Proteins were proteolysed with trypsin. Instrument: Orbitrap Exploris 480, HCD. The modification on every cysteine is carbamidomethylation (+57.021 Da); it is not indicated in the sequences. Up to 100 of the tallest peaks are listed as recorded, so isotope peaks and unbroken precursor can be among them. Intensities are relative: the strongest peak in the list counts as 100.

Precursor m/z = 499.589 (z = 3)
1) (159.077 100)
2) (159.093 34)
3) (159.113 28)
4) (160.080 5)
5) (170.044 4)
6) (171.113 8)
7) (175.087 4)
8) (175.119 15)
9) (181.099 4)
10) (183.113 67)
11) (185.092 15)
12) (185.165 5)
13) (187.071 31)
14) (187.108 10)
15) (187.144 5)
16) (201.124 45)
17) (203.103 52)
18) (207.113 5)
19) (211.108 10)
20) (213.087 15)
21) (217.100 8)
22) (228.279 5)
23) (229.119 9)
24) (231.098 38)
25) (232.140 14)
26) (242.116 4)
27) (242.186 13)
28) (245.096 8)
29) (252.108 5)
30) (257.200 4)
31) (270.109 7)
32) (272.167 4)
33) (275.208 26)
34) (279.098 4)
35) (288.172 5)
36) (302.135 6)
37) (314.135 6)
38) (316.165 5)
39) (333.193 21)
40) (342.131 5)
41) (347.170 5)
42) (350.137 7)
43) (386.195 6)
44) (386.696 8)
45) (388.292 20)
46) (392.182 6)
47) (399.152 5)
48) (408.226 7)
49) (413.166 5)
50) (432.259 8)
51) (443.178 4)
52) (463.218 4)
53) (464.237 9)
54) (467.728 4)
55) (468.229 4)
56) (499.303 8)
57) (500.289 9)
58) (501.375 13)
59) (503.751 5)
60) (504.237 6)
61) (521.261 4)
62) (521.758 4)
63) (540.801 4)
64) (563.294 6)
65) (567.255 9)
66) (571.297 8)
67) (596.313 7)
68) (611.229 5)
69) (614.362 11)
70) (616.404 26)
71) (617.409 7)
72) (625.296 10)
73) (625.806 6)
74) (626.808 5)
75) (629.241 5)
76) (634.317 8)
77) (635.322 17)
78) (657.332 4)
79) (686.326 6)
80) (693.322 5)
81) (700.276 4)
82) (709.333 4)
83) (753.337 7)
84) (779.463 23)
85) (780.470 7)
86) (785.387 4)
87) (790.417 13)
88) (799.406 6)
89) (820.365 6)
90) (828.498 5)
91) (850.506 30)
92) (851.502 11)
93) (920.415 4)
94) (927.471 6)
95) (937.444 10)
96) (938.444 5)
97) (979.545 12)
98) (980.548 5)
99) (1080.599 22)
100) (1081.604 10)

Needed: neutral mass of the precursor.
That works out to 1495.745 Da: (m/z − 1.00728) × 3.

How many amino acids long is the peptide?
A total of 13 residues.

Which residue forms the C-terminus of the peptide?
Lysine, i.e. K.

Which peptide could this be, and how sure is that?
  DATETEAYDILKK (near certain)

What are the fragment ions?
mz,ion
275.208,y2
388.292,y3
501.375,y4
616.404,y5
779.463,y6
850.506,y7
979.545,y8
1080.599,y9
540.801,y9++
187.071,b2
596.313,y10-H2O++
270.109,b3-H2O
399.152,b4-H2O
629.241,b6-H2O
700.276,b7-H2O
159.077,a2
302.135,internal-ATE
350.137,internal-AYD
392.182,internal-YDI
463.218,internal-AYDI
160.080,a2 13C
617.409,y5 13C
780.470,y6 13C
851.502,y7 13C
980.548,y8 13C
1081.604,y9 13C

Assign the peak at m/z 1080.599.
That's y9 at m/z 1080.599, in other words the last 9 residues (TEAYDILKK), charge 1+.

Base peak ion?
Assignment for m/z 159.077: a2, i.e. the first 2 residues (DA), charge 1+, minus CO.